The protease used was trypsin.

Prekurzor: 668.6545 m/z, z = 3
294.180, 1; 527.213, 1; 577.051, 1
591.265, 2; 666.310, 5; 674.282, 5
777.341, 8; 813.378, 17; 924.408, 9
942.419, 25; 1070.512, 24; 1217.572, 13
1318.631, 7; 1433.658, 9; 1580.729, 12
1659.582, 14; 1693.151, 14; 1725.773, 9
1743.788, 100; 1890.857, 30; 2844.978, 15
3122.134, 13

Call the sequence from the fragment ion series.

Precursor m/z = 668.6545, charge = 3+, neutral mass = 2002.942 Da.

y-ion ladder, read starting at the C-terminus, from H2O plus a proton (19.018):
y2 294.180: +275.162 = possibly F + K
y? 666.310: +372.130 = a gap (residues unknown)
y? 813.378: +147.068 = F
y? 942.419: +129.041 = E
y? 1070.512: +128.093 = K
y? 1217.572: +147.060 = F
y? 1318.631: +101.059 = T
y? 1433.658: +115.027 = D
y? 1580.729: +147.071 = F
y? 1743.788: +163.059 = Y
y? 1890.857: +147.069 = F
MH+ exceeds the last y ion by 113.09, corresponding to L/I

From these steps alone: LFYFDTFKEF(372.130 Da)(275.162 Da). Each L may be isoleucine.

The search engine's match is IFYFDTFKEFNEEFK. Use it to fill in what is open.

372.130 = NEE (calculated 372.128)
275.162 = FK (calculated 275.163)
The peptide's calculated mass is 2002.935 Da.

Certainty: secure, 99%
Marked peaks:
1743.788	y13
1890.857	y14
942.419	y7
1070.512	y8
813.378	y6
1217.572	y9
1580.729	y12
1433.658	y11
1725.773	y13-H2O
924.408	y7-H2O
1318.631	y10
666.310	y5
527.213	internal YFDT
294.180	y2